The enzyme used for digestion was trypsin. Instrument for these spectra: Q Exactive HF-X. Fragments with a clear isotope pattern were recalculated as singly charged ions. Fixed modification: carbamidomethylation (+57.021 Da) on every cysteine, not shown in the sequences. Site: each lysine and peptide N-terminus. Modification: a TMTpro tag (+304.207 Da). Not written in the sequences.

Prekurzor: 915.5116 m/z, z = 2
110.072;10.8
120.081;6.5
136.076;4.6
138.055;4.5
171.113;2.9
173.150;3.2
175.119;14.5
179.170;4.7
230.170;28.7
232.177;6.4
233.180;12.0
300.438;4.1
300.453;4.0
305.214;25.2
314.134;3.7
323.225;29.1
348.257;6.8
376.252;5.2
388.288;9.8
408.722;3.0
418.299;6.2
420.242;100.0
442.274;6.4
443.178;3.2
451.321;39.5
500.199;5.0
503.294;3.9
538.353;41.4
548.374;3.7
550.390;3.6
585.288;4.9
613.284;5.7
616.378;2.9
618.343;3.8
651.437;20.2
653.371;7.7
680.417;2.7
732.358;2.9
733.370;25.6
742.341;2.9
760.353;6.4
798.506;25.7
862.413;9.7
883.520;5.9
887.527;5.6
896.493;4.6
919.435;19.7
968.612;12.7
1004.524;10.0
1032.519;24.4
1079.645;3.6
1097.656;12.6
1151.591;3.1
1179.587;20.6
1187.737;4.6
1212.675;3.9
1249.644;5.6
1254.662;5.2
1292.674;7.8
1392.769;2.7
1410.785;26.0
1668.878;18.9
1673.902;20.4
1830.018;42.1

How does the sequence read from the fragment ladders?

Converting the precursor at m/z 915.5116 (2+) to neutral mass gives 1829.009 Da.

y ions, from the C-terminus, starting at water plus a proton (19.018):
y1 451.321: +432.303 = K(+304.21)
y2 538.353: +87.032 = S
y3 651.437: +113.084 = L/I
y4 798.506: +147.069 = F
y6 968.612: +170.106 = a gap (could be A + V, or G + L/I, in either order)
y7 1097.656: +129.044 = E
y8 1212.675: +115.019 = D
y10 1410.785: +198.110 = a gap (could be P + T, in either order)
Between the last y ion and the whole peptide (MH+): 419.23 = D with the terminal +304.21

With a proton (1.007) as the starting point, the b ladder from the N-terminus reads:
b1 420.242: +419.235 = D with the terminal +304.21
b3 618.343: +198.101 = a gap (could be P + T, in either order)
b4 733.370: +115.027 = D
b5 862.413: +129.043 = E
b6 919.435: +57.022 = G
b7 1032.519: +113.084 = L/I
b8 1179.587: +147.068 = F
b9 1292.674: +113.087 = L/I
Gap between the last b ion and the whole peptide (MH+, less water): 519.33 = a gap (could be K(+304.21) + S, in either order)

Together the steps give D[gap 198.101]DEGLFLSK, with each open stretch written as its mass. L stands for leucine or isoleucine, which have the same mass.

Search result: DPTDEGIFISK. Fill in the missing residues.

PT accounts for the 198.101 gap (calc. 198.100).
The peptide's calculated mass is 1829.007 Da.

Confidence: firm
Matched peaks: 451.321 -> y1; 538.353 -> y2; 651.437 -> y3; 798.506 -> y4; 968.612 -> y6; 1097.656 -> y7; 1212.675 -> y8; 1410.785 -> y10; 420.242 -> b1; 618.343 -> b3; 733.370 -> b4; 862.413 -> b5; 919.435 -> b6; 1032.519 -> b7; 1179.587 -> b8; 1292.674 -> b9; 1079.645 -> y7-18; 1392.769 -> y10-18; 1004.524 -> a7; 1151.591 -> a8; 1830.018 -> prec; 171.113 -> int(GI); 314.134 -> int(PTD); 443.178 -> int(PTDE); 500.199 -> int(PTDEG); 613.284 -> int(PTDEGI); 120.081 -> imm. F; 305.214 -> intact tag